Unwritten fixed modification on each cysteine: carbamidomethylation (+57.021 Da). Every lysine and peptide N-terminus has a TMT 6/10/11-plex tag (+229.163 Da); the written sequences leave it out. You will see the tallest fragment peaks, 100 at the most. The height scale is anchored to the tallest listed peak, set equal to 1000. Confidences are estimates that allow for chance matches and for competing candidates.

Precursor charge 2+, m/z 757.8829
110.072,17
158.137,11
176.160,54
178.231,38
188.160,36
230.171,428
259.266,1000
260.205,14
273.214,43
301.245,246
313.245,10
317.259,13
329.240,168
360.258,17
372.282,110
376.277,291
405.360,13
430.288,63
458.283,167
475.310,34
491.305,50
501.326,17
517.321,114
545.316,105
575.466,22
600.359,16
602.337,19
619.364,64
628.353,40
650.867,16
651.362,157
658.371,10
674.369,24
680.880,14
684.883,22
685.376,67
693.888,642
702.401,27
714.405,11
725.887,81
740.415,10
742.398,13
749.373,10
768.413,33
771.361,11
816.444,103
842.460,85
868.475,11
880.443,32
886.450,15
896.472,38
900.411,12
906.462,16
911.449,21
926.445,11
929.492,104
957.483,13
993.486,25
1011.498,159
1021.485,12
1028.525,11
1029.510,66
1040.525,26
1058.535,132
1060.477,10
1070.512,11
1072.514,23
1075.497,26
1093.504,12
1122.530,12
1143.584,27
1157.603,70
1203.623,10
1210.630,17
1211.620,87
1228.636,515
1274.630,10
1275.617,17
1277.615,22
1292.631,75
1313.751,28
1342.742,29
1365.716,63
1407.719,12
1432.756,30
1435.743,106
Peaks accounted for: 230.171 (intact tag), 376.277 (y1), 301.245 (a1), 329.240 (b1), 458.283 (b2), 517.321 (a3), 545.316 (b3), 725.887 (parent-CH4SO++), 685.376 (b5-CH4SO), 619.364 (y3), 430.288 (a2), 491.305 (y2), 628.353 (b4-CH4SO), 702.401 (y4-CH4SO), 1075.497 (b8-CH4SO), 993.486 (y7-CH4SO), 602.337 (y3-NH3), 906.462 (y6-CH4SO), 1122.530 (y8-CH4SO), 749.373 (b5)
Best hit: VESM(+15.99)GM(+15.99)QDK
Probability correct: 99%
Formula: C56[13C]8H109N13[15N]2O22S2
Theoretical neutral mass: 1513.7522 Da
Mass error: -0.6 ppm
Share of listed intensity explained: 31%
Bond coverage: 7 of 8
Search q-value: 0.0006
Organism: Bacillus subtilis
Precursor neutral mass: 1513.751 Da

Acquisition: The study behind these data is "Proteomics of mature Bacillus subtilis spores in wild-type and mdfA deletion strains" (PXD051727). This sample is of Bacillus subtilis PY79 origin. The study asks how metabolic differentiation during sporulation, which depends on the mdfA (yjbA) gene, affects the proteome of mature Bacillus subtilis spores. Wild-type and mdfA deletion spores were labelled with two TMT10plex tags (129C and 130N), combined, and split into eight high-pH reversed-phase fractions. Experimental condition: strain: PY79; material: mature spores; extract: high pH reversed-phase peptide fraction; fraction: 1. Proteolysis was carried out with trypsin. MS used: Orbitrap Fusion.